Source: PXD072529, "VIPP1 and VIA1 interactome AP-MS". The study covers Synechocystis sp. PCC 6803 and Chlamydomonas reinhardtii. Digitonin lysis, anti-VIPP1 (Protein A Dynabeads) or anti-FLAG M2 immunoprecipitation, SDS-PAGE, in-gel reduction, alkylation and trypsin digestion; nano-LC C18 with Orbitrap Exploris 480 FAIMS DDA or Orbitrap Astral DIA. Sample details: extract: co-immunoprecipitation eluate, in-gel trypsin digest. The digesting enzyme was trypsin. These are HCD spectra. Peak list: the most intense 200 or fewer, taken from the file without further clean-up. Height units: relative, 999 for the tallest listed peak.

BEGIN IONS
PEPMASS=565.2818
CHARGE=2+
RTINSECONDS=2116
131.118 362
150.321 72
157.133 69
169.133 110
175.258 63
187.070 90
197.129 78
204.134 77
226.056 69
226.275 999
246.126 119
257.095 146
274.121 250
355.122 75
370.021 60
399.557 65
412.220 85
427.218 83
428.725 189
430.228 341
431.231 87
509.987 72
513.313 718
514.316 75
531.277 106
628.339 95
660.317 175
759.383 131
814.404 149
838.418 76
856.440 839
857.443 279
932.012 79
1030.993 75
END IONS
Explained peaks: 204.134: y2 | 430.228: y4 | 531.277: y5 | 660.317: y6 | 759.383: y7 | 856.440: y8 | 428.725: y8++ | 274.121: b2 | 412.220: y4-H2O | 246.126: a2 | 169.133: int(PV-CO) | 187.070: int(EG) | 197.129: int(PV) | 427.218: int(PVET) | 431.231: y4 isotope | 857.443: y8 isotope
Call: IC[Carbamidomethyl]PVETPEGK - 99%
Formula: C48H80N12O17S
Bond coverage: 6 of 9
Source protein: DNA-directed RNA polymerase subunit beta N-terminal section (rpoB1, Q8HTL6)
Location: 640-649